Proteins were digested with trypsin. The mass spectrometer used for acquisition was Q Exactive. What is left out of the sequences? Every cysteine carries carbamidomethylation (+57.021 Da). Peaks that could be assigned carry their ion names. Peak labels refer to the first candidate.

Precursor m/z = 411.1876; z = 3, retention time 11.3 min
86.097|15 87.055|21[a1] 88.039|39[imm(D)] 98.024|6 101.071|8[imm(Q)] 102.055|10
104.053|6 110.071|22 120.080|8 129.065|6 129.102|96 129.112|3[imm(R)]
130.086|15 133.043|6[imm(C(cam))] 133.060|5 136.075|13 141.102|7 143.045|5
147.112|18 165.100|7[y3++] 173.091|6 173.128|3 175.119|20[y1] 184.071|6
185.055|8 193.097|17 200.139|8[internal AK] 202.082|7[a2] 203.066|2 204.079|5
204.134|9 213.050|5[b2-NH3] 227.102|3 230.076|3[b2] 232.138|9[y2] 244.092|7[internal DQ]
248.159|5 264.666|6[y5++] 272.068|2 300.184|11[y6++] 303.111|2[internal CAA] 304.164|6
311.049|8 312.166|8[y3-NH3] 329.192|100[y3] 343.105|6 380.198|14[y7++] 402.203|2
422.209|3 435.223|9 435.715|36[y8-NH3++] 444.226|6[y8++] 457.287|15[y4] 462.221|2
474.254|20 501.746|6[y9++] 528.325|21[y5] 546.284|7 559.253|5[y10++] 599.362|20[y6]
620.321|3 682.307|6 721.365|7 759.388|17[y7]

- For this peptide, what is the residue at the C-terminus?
  Arginine, written R.

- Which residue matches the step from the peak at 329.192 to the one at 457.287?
  Peak-to-peak difference 128.095; matches lysine (K), residue mass 128.095.

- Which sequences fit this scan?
  NDDQCAAKPGR
Match confidence: high

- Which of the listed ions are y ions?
  y1, y2, y3, y4, y5, y6, y7, y8, y9 and y10.

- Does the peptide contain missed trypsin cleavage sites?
  None.